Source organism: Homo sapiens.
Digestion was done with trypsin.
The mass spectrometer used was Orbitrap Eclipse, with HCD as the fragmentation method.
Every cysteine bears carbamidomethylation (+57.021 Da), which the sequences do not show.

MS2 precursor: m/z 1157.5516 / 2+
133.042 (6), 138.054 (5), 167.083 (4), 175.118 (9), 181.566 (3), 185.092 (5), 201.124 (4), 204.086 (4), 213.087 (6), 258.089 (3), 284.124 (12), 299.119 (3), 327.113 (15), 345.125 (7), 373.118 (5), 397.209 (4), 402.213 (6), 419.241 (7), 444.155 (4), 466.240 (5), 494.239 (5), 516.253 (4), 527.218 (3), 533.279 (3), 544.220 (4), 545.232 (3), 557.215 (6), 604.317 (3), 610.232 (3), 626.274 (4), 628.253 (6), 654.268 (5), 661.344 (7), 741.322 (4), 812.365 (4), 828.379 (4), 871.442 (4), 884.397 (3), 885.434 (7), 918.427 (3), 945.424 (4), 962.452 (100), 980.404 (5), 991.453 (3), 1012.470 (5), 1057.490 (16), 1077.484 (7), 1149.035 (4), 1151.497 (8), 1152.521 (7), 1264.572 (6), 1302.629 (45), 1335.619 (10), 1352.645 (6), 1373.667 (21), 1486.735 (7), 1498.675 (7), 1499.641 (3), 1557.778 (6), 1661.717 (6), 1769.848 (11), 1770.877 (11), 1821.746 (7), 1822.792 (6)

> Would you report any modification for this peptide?
Negative.

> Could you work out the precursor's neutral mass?
Subtract 1.00728 from the m/z and multiply the result by 2: 2313.089 Da.

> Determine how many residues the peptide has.
Length: 21 residues.

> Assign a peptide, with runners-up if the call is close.
LSPSCPDALAPKDPCTANPFR
Estimated probability: 99%

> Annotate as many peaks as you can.
133.042 = imm C(cam), 167.083 = int(SP-H2O), 175.118 = y1, 185.092 = int(SP), 201.124 = b2, 213.087 = int(PD), 258.089 = int(CP), 284.124 = int(PDA), 373.118 = int(CPD), 397.209 = int(PDAL), 402.213 = y3-NH3, 419.241 = y3, 444.155 = int(CPDA), 516.253 = y4-NH3, 527.218 = b5-H2O, 533.279 = y4, 544.220 = int(PCTAN), 545.232 = b5, 604.317 = y5, 885.434 = y16++, 945.424 = y8-NH3, 962.452 = y8, 1012.470 = b10, 1057.490 = y19++, 1077.484 = y9, 1149.035 = prec-NH3++, 1302.629 = y11, 1335.619 = b13-NH3, 1352.645 = b13, 1373.667 = y12, 1486.735 = y13, 1557.778 = y14, 1769.848 = y16

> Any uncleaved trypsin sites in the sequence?
The number of missed sites is 1: after K12.

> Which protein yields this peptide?
Mucin-5AC (MUC5AC, P98088), residues 1067 to 1087 (not unique: other genes encoding it, 1).

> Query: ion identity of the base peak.
The peak at m/z 962.452 is assigned to y8, which represents the last 8 residues (PCTANPFR), charge 1+.